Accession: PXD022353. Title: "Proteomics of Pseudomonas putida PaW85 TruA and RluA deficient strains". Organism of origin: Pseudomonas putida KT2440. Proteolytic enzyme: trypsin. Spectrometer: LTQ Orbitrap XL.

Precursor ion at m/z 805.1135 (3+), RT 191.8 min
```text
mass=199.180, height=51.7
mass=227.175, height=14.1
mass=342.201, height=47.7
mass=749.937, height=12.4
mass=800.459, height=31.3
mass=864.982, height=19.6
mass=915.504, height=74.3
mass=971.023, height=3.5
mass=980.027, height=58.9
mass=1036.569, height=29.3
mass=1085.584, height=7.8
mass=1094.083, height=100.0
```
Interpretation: LIDLETETGLTVAEIKEINRR
Reliability: 90%
Chemical formula: C104H181N29O36 | Monoisotopic mass: 2412.3224 Da | Backbone bonds with an ion: 7 of 20 | Measured neutral mass: 2412.319 Da
Peak assignments:
ion	m/z
a2	199.18
b2	227.18
b3	342.20
y13++	749.94
y14++	800.46
y15++	864.98
y16++	915.50
y17-H2O++	971.02
y17++	980.03
y18++	1036.57
y19++	1094.08